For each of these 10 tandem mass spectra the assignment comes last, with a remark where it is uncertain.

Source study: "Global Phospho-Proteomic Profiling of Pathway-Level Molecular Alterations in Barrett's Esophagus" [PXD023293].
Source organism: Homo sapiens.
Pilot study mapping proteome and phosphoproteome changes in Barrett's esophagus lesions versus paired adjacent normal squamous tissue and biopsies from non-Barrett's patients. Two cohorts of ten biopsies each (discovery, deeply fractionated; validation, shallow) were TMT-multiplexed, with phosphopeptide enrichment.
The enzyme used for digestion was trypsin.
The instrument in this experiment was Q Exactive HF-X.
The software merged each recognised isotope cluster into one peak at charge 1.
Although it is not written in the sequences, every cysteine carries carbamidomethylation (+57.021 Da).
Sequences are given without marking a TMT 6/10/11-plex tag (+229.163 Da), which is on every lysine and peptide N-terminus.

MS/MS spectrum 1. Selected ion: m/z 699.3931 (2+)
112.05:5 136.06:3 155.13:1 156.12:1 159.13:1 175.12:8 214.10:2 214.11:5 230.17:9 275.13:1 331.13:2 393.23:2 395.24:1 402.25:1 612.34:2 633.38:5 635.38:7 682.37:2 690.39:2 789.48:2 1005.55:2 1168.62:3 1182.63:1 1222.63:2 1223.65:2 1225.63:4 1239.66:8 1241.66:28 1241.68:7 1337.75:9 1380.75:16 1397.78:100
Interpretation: YSEKQER
Posterior probability: 90%
PTMs: only the fixed ones | Order not shown by the fragments: S2-E3, K4-E6
Ion assignments: 175.12 = y1, 230.17 = whole tag, 393.23 = b1, 395.24 = y4++, 612.34 = b6++, 690.39 = precursor-H2O++, 789.48 = y4, 1005.55 = y6, 1397.78 = precursor

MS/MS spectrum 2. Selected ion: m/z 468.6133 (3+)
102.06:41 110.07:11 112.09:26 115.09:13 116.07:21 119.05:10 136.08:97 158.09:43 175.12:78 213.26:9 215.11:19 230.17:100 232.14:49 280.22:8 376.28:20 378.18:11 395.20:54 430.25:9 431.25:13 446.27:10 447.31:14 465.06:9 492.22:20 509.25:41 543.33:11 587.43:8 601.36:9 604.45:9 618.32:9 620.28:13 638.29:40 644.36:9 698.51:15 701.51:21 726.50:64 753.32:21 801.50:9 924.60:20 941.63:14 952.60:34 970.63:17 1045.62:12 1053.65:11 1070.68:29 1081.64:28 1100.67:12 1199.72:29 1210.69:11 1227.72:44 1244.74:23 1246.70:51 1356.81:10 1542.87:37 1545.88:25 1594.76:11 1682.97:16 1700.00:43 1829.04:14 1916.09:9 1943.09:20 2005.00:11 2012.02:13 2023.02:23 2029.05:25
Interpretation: EALEAKER
Posterior probability: 90%
PTMs: only the fixed ones | Order not shown by the fragments: E4-K6
Ion assignments: 102.06 = E immonium, 112.09 = R-NH3 immonium, 158.09 = y1-NH3, 175.12 = y1, 230.17 = whole tag, 430.25 = b2, 543.33 = b3, 1045.62 = y7, 1100.67 = b6

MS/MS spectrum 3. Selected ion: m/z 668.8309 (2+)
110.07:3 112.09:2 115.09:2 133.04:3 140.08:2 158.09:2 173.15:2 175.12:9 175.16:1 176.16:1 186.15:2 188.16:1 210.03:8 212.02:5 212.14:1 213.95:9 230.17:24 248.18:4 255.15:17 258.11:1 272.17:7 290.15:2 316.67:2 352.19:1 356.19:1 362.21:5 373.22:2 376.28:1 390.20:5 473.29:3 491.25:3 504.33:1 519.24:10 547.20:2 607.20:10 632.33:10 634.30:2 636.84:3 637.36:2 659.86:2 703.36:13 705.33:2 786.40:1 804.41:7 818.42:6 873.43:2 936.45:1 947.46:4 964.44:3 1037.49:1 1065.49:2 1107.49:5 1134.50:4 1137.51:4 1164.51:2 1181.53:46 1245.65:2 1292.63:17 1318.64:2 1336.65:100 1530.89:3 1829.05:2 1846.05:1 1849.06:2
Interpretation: CELATCTPR
Posterior probability: 99%
PTMs: only the fixed ones | Order not shown by the fragments: none
Ion assignments: 112.09 = R-NH3 immonium, 133.04 = C(cam) immonium, 158.09 = y1-NH3, 175.12 = y1, 230.17 = whole tag, 255.15 = y2-NH3, 272.17 = y2, 356.19 = y3-NH3, 362.21 = a1, 373.22 = y3, 390.20 = b1, 491.25 = a2, 519.24 = b2, 632.33 = b3, 634.30 = y5, 703.36 = b4, 705.33 = y6, 786.40 = b5-H2O, 804.41 = b5, 818.42 = y7, 936.45 = a6, 947.46 = y8, 964.44 = b6, 1037.49 = a7, 1065.49 = b7, 1336.65 = precursor

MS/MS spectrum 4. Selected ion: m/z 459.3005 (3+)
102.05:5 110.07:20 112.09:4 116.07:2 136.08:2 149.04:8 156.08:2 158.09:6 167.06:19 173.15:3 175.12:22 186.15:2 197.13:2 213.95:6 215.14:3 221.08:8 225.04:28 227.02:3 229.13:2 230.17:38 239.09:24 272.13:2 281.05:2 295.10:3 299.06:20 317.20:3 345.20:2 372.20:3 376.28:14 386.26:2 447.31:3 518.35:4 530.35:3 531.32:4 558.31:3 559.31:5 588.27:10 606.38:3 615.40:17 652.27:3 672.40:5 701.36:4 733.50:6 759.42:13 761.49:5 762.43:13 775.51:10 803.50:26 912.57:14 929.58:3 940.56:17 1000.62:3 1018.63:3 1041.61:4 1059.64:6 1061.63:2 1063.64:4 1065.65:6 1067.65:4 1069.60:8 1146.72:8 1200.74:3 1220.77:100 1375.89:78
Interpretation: SSKPAAK
Posterior probability: 90%
PTMs: only the fixed ones | Order not shown by the fragments: S2-K3
Ion assignments: 230.17 = whole tag, 317.20 = b1, 376.28 = y1, 447.31 = y2, 518.35 = y3, 530.35 = y6++, 615.40 = y4, 733.50 = a3, 761.49 = b3, 929.58 = b5, 1000.62 = b6, 1375.89 = precursor

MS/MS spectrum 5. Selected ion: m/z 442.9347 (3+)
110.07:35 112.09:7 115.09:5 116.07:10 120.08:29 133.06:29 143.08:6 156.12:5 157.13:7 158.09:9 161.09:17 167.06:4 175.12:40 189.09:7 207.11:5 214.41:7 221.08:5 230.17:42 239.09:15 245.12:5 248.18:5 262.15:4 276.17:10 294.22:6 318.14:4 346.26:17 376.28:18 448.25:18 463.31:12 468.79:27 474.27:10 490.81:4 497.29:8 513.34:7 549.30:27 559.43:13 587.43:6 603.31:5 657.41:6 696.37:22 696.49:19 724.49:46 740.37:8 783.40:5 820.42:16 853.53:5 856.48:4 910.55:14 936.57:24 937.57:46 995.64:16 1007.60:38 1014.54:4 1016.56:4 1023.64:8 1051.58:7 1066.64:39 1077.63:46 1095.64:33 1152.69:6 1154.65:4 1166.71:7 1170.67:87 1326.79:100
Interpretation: KHEGLER
Posterior probability: 99%
PTMs: only the fixed ones | Order not shown by the fragments: none
Ion assignments: 110.07 = H immonium, 112.09 = R-NH3 immonium, 158.09 = y1-NH3, 175.12 = y1, 230.17 = whole tag, 294.22 = b1++, 474.27 = y4, 559.43 = a1, 587.43 = b1, 603.31 = y5, 696.49 = a2, 724.49 = b2, 740.37 = y6, 853.53 = b3, 910.55 = b4, 995.64 = a5, 1023.64 = b5, 1152.69 = b6, 1326.79 = precursor

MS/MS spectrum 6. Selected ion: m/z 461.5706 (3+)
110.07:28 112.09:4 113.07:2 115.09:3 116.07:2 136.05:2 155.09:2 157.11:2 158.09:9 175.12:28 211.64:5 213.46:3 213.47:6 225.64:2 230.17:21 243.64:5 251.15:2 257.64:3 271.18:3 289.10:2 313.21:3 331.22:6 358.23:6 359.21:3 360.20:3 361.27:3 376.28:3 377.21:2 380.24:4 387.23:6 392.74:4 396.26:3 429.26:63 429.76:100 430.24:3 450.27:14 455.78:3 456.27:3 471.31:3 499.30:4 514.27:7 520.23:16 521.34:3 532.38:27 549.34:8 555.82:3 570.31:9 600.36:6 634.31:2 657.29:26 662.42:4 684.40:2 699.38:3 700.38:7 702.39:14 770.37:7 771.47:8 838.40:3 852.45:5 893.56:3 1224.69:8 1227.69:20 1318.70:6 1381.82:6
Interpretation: M[Oxidation]HVLHCQGR
Posterior probability: 99%
PTMs: oxidation on M1 | Order not shown by the fragments: Q7-G8
Ion assignments: 110.07 = H immonium, 112.09 = R-NH3 immonium, 157.11 = y1-H2O, 158.09 = y1-NH3, 175.12 = y1, 230.17 = whole tag, 257.64 = b2++, 360.20 = y3, 377.21 = b1, 450.27 = b2-CH4SO, 514.27 = b2, 520.23 = y4, 549.34 = b3-CH4SO, 657.29 = y5, 662.42 = b4-CH4SO, 770.37 = y6

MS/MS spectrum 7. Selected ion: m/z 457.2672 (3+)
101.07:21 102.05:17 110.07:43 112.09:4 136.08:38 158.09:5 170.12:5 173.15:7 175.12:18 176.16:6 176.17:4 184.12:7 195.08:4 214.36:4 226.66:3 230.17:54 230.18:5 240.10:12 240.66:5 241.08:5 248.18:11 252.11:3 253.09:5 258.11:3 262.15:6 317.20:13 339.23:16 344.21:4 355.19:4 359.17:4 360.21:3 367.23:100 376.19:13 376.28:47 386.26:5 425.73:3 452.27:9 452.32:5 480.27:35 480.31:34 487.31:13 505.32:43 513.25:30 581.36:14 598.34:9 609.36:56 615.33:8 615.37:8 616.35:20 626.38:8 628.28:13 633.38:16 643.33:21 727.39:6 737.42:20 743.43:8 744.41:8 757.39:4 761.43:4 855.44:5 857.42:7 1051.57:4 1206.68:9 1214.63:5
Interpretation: HLEQQEK
Posterior probability: 99%
PTMs: only the fixed ones | Order not shown by the fragments: none
Ion assignments: 101.07 = Q immonium, 102.05 = E immonium, 110.07 = H immonium, 184.12 = b1++, 230.17 = whole tag, 240.10 = EQ-H2O internal, 240.66 = b2++, 258.11 = EQ internal, 339.23 = a1, 360.21 = b4-H2O++, 367.23 = b1, 376.28 = y1, 452.32 = a2, 480.31 = b2, 487.31 = y2-H2O, 505.32 = y2, 581.36 = a3, 609.36 = b3, 615.37 = y3-H2O, 616.35 = y3-NH3, 633.38 = y3, 737.42 = b4, 743.43 = y4-H2O, 744.41 = y4-NH3, 761.43 = y4

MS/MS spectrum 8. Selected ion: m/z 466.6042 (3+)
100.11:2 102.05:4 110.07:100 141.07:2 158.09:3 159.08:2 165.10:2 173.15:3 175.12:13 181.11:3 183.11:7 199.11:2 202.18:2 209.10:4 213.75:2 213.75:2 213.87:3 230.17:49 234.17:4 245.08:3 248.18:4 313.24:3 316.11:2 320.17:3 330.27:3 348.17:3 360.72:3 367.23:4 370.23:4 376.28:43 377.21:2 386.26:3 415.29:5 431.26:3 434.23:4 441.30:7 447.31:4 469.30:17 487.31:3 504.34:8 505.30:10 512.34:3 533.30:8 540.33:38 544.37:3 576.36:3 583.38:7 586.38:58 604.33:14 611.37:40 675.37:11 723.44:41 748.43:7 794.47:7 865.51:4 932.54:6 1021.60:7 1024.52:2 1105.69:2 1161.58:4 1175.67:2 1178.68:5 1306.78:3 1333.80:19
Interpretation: M[Oxidation]NIFDRK
Posterior probability: 80%
Close rivals: something unlisted - 20%
Ion assignments: 230.17 = whole tag, 376.28 = y1, 377.21 = b1, 540.33 = b3-CH4SO, 604.33 = b3, 794.47 = y4, 1021.60 = y6

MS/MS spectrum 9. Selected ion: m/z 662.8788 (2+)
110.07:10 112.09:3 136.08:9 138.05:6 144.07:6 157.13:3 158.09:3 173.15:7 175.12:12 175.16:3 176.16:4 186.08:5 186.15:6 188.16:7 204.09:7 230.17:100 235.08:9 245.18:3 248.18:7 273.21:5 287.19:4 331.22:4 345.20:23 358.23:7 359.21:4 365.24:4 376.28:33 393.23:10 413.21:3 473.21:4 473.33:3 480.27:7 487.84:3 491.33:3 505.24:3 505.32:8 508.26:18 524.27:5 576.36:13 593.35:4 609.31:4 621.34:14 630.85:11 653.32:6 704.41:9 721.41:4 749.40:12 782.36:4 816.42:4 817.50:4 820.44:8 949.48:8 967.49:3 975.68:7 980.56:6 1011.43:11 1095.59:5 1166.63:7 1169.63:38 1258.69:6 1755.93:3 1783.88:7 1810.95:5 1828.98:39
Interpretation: DYLQAEK
Posterior probability: 99%
PTMs: only the fixed ones | Order not shown by the fragments: none
Ion assignments: 136.08 = Y immonium, 230.17 = whole tag, 345.20 = b1, 376.28 = y1, 480.27 = a2, 505.32 = y2, 508.26 = b2, 576.36 = y3, 593.35 = a3, 621.34 = b3, 704.41 = y4, 721.41 = a4, 749.40 = b4, 817.50 = y5, 820.44 = b5, 949.48 = b6, 980.56 = y6

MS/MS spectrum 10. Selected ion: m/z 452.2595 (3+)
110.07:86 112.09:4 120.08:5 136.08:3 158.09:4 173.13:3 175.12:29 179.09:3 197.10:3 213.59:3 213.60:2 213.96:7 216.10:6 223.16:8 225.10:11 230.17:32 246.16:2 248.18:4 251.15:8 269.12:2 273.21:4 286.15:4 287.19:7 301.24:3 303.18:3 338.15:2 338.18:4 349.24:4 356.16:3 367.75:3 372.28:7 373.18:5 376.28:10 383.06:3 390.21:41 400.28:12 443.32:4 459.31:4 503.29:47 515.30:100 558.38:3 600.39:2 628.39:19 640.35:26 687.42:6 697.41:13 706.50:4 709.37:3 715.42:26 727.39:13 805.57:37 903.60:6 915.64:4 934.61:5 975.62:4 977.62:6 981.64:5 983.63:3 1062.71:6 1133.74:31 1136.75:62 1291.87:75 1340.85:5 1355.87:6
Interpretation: GLDISHISQR
Posterior probability: 99%
PTMs: only the fixed ones | Order not shown by the fragments: none
Ion assignments: 110.07 = H immonium, 112.09 = R-NH3 immonium, 158.09 = y1-NH3, 175.12 = y1, 197.10 = SH-CO internal, 216.10 = SQ internal, 223.16 = HI-CO internal, 225.10 = SH internal, 230.17 = whole tag, 251.15 = HI internal, 286.15 = y2-NH3, 287.19 = b1, 303.18 = y2, 338.18 = ISH internal, 372.28 = a2, 373.18 = y3-NH3, 390.21 = y3, 400.28 = b2, 503.29 = y4, 515.30 = b3, 600.39 = a4, 628.39 = b4, 640.35 = y5, 687.42 = a5, 697.41 = b5-H2O, 709.37 = y6-H2O, 715.42 = b5, 727.39 = y6